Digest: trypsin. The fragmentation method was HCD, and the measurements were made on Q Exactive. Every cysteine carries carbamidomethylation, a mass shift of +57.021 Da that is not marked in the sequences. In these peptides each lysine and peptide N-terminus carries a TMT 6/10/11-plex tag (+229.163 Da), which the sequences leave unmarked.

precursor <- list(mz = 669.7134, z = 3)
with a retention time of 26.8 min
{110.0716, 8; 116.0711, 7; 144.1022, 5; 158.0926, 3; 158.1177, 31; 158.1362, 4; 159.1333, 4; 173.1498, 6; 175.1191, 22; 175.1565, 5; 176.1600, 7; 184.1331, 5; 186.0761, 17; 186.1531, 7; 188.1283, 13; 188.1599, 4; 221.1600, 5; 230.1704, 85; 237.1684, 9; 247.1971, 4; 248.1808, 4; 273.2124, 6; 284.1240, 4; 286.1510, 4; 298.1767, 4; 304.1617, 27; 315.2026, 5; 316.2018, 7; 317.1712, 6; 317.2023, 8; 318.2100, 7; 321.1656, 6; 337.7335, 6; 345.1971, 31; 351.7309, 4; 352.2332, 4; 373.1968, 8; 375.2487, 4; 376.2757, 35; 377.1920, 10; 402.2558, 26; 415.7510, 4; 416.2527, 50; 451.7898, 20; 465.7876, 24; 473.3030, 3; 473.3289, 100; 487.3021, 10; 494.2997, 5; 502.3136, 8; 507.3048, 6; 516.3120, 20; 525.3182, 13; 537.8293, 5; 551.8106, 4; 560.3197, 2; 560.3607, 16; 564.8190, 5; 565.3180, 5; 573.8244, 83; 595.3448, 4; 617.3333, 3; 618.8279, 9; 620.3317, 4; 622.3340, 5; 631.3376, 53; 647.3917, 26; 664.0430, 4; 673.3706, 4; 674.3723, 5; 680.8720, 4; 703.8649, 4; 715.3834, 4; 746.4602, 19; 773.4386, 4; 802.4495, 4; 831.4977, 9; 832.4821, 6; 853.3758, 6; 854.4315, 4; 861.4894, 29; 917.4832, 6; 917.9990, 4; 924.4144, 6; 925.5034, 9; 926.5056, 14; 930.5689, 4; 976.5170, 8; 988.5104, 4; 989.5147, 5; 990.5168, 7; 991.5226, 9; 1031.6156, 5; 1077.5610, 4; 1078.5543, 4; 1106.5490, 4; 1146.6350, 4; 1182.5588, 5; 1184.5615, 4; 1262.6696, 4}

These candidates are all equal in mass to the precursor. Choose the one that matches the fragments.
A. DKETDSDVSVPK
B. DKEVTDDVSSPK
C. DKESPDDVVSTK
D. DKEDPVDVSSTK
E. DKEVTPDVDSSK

Choice B (DKEVTDDVSSPK). Matches among the b and y ions: 7 for A, 21 for B, 5 for C, 5 for D and 11 for E.

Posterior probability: 0.99
Peak identities:
whole tag: 230.1704
y2++: 237.1684
a1: 317.2023
b1: 345.1971
b2++: 351.7309
y1: 376.2757
b3++: 416.2527
b4++: 465.7876
y2: 473.3289
b5-H2O++: 507.3048
b5++: 516.3120
y3: 560.3607
b6-H2O++: 564.8190
b6-H2O++ M+1: 565.3180
b6++: 573.8244
b7-H2O++: 622.3340
b7++: 631.3376
y4: 647.3917
prec-NH3+++: 664.0430
b8++: 680.8720
b9-H2O++: 715.3834
y5: 746.4602
b3: 831.4977
y6: 861.4894
b4: 930.5689
y7: 976.5170
b5: 1031.6156
y8: 1077.5610
b6: 1146.6350